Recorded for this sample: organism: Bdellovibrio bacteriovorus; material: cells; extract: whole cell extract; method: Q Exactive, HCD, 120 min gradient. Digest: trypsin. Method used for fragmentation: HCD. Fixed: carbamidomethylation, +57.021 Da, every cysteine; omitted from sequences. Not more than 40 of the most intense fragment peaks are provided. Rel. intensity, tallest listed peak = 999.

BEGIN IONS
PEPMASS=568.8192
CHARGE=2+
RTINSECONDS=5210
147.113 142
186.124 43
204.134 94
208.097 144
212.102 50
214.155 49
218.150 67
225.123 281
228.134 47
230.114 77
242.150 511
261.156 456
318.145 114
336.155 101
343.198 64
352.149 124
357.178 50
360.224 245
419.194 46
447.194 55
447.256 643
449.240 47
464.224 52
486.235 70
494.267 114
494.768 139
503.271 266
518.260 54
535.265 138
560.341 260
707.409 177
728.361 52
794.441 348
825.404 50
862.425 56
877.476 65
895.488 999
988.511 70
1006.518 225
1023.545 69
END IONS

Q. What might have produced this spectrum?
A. IQTSFISVGGK (prob. 0.99)

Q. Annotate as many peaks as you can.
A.
  895.488 y9
  447.256 y5
  242.150 b2
  261.156 y3
  794.441 y8
  225.123 b2-NH3
  503.271 y10-H2O^2+
  560.341 y6
  360.224 y4
  1006.518 y10-NH3
  707.409 y7
  147.113 y1
  318.145 TSF-H2O internal
  336.155 TSF internal
  204.134 y2
  230.114 QT internal
  1023.545 y10
  877.476 y9-H2O
  343.198 b3
  212.102 QT-H2O internal
  214.155 a2
  449.240 TSFI internal
  186.124 y2-H2O

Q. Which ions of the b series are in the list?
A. b2 and b3.

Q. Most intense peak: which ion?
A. m/z 895.488 = y9; the last 9 residues (TSFISVGGK), charge 1+.

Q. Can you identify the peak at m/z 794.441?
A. The peak at m/z 794.441 belongs to y8, i.e. the last 8 residues (SFISVGGK), charge 1+.